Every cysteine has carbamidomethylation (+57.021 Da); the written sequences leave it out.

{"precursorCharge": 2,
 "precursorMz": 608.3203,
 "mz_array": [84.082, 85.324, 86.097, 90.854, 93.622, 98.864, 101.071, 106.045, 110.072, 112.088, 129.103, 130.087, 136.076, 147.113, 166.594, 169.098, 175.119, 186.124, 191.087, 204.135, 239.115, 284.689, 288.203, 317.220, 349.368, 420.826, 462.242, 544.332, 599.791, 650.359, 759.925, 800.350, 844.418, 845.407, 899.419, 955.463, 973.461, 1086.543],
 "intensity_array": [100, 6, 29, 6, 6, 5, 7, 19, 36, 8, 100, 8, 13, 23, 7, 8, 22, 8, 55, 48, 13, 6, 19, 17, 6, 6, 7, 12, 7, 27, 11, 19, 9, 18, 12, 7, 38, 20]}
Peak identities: 147.113 y1 +K, 204.135 y2 +G, 317.220 y3 +I, 800.350 b7, 899.419 b8 +V, 129.103 y1-H2O, 130.087 y1-NH3, 186.124 y2-H2O, 84.082 imm K-NH3, 86.097 imm L/I, 101.071 imm Q
Peptide candidates:
#1 KQGQENDVIGK: high
Modifications: none
Formula: C50H86N16O19
Calculated monoisotopic mass: 1214.6255 Da
Explained intensity: 48%
Cleavages seen: 4 of 10
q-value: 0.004
Protein match: 30S ribosomal protein S13 (rpsM2, A0ABY3ZCX6)
Position in protein: 44-54
Species: Streptomyces rimosus
Neutral mass: 1214.626 Da
Peptide ends: one end was not made by the enzyme

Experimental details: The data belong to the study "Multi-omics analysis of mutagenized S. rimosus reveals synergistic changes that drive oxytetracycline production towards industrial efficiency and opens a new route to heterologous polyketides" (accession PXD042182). The sample originates from Streptomyces rimosus subsp. rimosus. Sample conditions: material: cells. The proteins were cleaved with trypsin. Measurements were performed with Q Exactive HF as the instrument. Charge deconvolution was applied to those fragments whose charge was readable.